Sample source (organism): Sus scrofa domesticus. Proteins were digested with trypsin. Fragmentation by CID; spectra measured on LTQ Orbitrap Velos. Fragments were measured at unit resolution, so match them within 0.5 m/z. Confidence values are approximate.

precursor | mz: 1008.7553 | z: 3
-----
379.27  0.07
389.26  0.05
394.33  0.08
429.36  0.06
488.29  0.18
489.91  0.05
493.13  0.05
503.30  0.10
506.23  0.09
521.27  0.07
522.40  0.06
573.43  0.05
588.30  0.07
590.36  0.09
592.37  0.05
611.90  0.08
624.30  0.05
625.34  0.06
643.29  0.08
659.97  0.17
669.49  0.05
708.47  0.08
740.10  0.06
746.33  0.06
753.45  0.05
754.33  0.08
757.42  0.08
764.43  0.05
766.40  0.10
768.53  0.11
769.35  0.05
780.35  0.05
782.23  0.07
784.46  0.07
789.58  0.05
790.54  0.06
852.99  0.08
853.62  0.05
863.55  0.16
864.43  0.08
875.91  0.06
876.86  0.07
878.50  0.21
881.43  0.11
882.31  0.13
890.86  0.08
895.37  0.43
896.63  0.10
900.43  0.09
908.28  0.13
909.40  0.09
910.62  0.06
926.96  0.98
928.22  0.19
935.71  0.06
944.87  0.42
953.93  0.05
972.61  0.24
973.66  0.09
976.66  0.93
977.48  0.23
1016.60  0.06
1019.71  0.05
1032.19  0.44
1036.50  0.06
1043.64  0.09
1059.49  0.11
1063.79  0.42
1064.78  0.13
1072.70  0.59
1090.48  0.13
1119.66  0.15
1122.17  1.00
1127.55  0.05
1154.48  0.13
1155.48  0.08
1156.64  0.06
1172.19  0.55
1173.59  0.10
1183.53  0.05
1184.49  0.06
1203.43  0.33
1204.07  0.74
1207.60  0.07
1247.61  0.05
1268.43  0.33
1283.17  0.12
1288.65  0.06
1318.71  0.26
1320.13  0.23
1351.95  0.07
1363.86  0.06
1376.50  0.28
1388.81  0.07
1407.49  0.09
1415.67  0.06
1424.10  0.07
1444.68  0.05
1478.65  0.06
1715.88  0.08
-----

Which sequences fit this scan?
IC[+57.0215]DTEYVQYPNYC[+57.0215]AFKSQQC[+57.0215]M[+15.9949]M[+15.9949]R (0.99)

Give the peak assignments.
379.27 y5 2+ | 389.26 b3 | 659.97 y10 2+ | 740.10 y11 2+ | 757.42 y5 | 764.43 b6-H2O | 782.23 b6 | 863.55 b7-H2O | 864.43 b7-H2O iso1 | 878.50 y13 2+ | 881.43 b7 | 926.96 y14 2+ | 972.61 y7 | 973.66 y7 iso1 | 1063.79 y16-H2O 2+ | 1072.70 y16 2+ | 1122.17 y17 2+ | 1154.48 b9-H2O | 1203.43 y18 2+ | 1247.61 y9 | 1268.43 y19 2+ | 1318.71 y10 | 1376.50 y21 2+ | 1478.65 y11

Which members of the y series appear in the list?
y5, y7, y9, y10, y11, y13, y14, y16, y17, y18, y19 and y21.

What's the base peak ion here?
The signal at m/z 1122.17 is annotated y17 2+: the last 17 residues (VQYPNYCAFKSQQCMMR), charge 2+.

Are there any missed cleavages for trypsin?
1: after K16.